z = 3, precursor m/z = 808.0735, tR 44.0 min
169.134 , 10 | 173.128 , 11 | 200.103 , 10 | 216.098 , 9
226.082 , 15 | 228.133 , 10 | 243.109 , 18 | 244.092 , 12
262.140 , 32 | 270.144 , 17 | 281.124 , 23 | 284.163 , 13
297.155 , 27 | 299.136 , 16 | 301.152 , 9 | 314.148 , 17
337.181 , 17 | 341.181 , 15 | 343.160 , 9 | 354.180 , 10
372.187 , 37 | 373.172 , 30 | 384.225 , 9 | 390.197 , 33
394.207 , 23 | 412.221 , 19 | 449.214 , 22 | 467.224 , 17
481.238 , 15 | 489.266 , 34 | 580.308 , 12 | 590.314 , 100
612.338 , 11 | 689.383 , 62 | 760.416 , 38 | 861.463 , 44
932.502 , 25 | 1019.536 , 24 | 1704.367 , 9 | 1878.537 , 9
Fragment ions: y2 +DK = 262.140; y3 +Q = 390.197; y4 +V = 489.266; y5 +T = 590.314; y6 +V = 689.383; y7 +A = 760.416; y8 +T = 861.463; y9 +A = 932.502; y10 +S = 1019.536; b3 +AGS = 216.098; y3-18 = 372.187; y3-17 = 373.172; b4-18 = 299.136; b5-18 = 412.221; internal AQ = 200.103; internal VQ = 228.133; internal QN = 243.109; internal QD = 244.092; internal TAQ = 301.152; internal AQN = 314.148; internal VQD = 343.160
Top hit: AGSTLSVTAQNAGGTSSATAVTVQDK
Est. probability: 0.90
Modified residues: none
Error: +0.1 ppm
Explained intensity: 67%
Organism: Priestia megaterium
Order not shown by the fragments: A1-S3, T4-S16, D25-K26

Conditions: Source organism: Priestia megaterium NBRC 15308 = ATCC 14581. Proteolysis was carried out with trypsin. Mass spectrometer: Q Exactive.